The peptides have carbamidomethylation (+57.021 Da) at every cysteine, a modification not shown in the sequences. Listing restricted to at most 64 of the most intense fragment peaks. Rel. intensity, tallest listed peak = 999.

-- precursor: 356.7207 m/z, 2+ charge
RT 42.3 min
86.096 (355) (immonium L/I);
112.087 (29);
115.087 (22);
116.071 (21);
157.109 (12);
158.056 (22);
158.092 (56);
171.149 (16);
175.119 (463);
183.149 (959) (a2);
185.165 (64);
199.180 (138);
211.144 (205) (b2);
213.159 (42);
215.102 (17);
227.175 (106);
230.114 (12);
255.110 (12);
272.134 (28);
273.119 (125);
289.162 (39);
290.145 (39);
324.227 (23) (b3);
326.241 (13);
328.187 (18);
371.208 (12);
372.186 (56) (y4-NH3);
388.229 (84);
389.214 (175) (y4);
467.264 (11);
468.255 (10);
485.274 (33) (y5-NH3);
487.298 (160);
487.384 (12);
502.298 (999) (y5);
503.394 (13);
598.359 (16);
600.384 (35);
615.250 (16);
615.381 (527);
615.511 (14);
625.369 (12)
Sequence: LPLGNAK
Est. probability: 45%
Not ruled out: PLLGNAK, 5%
Neutral mass: 711.427 Da
Likely interfering peptide: LLVVGGR, 2+, precursor 357.24. Ions: 175.119 -> y1, 227.175 -> b2, 289.162 -> y3, 326.241 -> b3, 388.229 -> y4, 487.298 -> y5, 600.384 -> y6

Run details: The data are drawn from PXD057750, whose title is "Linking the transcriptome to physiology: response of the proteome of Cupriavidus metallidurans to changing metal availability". Sampled organism(s): Cupriavidus metallidurans CH34. Digested with trypsin. The peptide ions were fragmented by HCD; the mass spectrometer was Orbitrap Exploris 480.